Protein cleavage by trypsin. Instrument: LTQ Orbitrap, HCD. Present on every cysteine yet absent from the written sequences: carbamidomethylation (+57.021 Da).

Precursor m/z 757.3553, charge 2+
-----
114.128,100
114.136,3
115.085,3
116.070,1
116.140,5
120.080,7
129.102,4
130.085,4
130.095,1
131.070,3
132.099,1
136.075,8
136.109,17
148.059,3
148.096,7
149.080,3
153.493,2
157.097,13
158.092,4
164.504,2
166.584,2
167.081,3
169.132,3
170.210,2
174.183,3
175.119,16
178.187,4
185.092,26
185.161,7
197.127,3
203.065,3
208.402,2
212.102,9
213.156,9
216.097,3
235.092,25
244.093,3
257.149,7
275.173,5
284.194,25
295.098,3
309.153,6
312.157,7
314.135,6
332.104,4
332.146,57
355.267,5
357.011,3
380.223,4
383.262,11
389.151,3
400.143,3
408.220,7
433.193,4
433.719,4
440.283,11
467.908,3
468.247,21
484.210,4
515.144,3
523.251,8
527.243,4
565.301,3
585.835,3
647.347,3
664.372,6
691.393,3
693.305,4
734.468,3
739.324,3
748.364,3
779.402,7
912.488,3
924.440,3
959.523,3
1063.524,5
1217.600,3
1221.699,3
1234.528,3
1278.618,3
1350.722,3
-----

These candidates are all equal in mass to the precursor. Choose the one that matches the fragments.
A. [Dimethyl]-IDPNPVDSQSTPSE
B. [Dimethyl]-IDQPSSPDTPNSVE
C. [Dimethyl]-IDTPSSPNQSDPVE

Option A.

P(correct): 0.90
Assignments: a1+ (114.128), y1+ (148.059), int PS-CO (157.097), int PS-H2O (167.081), int PV-CO (169.132), int PS (185.092), int PV (197.127), int DS (203.065), int PN (212.102), int SQ (216.097), y2+ (235.092), b2+ (257.149), int PVD (312.157), y3-H2O+ (314.135), y3+ (332.146), y4+ (433.193), b4+ (468.247), int PNPVD (523.251), int PVDSQ (527.243), b5+ (565.301), b6-NH3+ (647.347), b6+ (664.372), parent-H2O++ (748.364), b7+ (779.402), b10-H2O+ (1063.524)